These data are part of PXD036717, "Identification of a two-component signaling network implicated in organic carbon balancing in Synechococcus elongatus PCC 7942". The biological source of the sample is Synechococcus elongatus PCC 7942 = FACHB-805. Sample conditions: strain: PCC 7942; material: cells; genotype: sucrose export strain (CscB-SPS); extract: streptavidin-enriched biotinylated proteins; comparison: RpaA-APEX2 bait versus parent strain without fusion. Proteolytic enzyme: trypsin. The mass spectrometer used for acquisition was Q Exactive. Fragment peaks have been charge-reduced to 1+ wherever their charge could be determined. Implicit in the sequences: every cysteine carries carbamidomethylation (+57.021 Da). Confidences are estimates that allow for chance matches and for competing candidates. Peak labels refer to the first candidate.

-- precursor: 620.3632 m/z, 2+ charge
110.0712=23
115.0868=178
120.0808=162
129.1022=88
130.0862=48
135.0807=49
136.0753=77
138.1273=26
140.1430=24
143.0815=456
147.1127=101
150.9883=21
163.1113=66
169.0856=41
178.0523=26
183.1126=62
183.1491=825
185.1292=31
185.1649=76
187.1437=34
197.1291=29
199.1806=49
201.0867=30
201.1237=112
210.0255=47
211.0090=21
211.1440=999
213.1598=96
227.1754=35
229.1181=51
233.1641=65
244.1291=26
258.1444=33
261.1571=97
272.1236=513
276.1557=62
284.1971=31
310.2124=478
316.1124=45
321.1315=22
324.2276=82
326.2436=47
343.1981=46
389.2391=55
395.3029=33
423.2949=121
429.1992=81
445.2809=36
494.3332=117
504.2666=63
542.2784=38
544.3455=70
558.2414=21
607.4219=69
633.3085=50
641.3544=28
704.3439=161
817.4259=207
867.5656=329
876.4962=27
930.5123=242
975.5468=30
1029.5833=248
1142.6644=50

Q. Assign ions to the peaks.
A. y1-H2O (129.1022), y1-NH3 (130.0862), y1 (147.1127), a2 (183.1491), int IA (185.1292), int LV-CO (185.1649), int II-CO (199.1806), int AE (201.0867), int DI-CO (201.1237), b2 (211.1440), int LV (213.1598), int II (227.1754), int DI (229.1181), y2-H2O (258.1444), y2 (276.1557), b3 (310.2124), int AED (316.1124), int LVI (326.2436), y3 (389.2391), a4 (395.3029), b4 (423.2949), int IAED (429.1992), y4 (504.2666), b6 (607.4219), y5 (633.3085), y6 (704.3439), y7 (817.4259), y8 (930.5123), y9 (1029.5833), y10 (1142.6644)

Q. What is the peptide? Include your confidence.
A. PLVIIAEDIEK
Posterior probability: 99%
Other possibilities: none

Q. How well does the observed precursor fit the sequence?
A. Calc. m/z 620.3634, error -0.3 ppm.